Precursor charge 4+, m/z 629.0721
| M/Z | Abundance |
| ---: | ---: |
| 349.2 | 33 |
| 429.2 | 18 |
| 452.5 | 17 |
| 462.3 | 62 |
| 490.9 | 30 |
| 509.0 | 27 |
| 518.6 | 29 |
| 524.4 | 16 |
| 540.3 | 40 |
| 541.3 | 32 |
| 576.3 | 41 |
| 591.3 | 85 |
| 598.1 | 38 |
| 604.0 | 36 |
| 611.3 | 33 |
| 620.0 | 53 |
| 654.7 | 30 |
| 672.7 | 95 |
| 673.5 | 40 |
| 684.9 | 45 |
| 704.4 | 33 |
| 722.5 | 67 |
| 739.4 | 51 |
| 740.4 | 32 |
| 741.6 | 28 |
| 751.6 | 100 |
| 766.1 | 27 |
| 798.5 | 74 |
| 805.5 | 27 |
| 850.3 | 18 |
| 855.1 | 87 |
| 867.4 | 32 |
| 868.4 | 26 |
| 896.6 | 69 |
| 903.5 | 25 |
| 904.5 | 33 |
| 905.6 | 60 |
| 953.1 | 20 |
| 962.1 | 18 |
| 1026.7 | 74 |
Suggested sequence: AQNAIAGEGM(+15.99)GISHELITLEISSR - highly likely, 90%
Mods: oxidation on M10; Chemical formula: C105H177N31O38S; Theoretical neutral mass: 2512.2592 Da; Error: +0.1 ppm; Share of listed intensity explained: 35%; Bonds covered: 7 of 23; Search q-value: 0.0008; Order taken from the database: A1-G11, I12-L16, S22-R24
Interpreted peaks:
- y3, 349.2
- y4, 462.3
- y5, 591.3
- y6, 704.4
- y7, 805.5
- b11++, 509.0
- b16++, 798.5
- b17++, 855.1
- b18++, 905.6
- b19++, 962.1
- b20++, 1026.7
- b19-H2O++, 953.1

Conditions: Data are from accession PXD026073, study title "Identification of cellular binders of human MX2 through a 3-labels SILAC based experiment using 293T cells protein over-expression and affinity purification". Sample from Homo sapiens. Experimental condition: strain: 293T; material: cell lysate; extract: streptavidin affinity purification. Digestion was done with trypsin. Instrument of acquisition: LTQ Orbitrap Velos. Fragment masses are of low resolution, good to about 0.5 m/z.